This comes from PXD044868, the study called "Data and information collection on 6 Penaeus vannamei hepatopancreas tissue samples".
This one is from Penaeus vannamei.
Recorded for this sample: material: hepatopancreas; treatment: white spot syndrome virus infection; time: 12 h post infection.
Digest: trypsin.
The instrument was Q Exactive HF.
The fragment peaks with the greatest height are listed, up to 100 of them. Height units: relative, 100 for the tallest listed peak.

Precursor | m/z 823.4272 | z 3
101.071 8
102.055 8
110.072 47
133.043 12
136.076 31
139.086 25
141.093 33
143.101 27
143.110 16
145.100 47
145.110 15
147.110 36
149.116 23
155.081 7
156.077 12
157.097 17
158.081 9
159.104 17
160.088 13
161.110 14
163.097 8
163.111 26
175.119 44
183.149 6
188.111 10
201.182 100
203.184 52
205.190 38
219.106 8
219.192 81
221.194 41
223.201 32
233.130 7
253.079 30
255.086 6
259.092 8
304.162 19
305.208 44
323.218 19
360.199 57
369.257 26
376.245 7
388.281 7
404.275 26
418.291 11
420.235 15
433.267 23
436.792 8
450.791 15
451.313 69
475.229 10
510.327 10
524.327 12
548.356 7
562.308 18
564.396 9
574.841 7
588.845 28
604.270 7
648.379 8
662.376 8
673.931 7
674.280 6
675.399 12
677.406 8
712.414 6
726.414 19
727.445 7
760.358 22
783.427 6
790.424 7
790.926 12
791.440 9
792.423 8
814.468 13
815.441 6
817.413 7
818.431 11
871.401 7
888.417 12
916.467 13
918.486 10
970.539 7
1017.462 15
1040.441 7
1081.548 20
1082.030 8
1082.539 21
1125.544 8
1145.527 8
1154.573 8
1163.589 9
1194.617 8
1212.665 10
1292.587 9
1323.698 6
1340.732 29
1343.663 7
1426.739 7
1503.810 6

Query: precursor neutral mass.
2467.260 Da, calculated as (m/z − 1.00728) × 3.

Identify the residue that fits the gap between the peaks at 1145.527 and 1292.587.
The residue matching the gap of 147.060 is phenylalanine (F), residue mass 147.068.

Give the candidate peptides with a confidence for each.
- (+304.21)-K(+304.21)YFEFQEQGVEDGQR [0.99]

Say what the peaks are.
y1 at 175.119 | y3 at 360.199 | y4 at 475.229 | y5 at 604.270 | y7 at 760.358 | y8 at 888.417 | y9 at 1017.462 | y10 at 1145.527 | y11 at 1292.587 | b1 2+ at 369.257 | b2 2+ at 450.791 | b3 2+ at 524.327 | b4 2+ at 588.845 | b5 2+ at 662.376 | b6 2+ at 726.414 | b7 2+ at 790.926 | y8-NH3 at 871.401 | p-H2O 3+ at 817.413 | imm Q at 101.071 | imm E at 102.055 | imm Y at 136.076

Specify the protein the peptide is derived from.
Arp2/3 complex 34 kDa subunit (C7M84_015040, A0A423SRV7), residues 128 to 142.

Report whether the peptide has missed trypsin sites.
1 found, after K1.

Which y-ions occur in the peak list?
y1, y3, y4, y5, y7, y8, y9, y10 and y11.

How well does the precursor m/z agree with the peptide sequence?
Theoretical m/z 823.4270; mass error +0.2 ppm.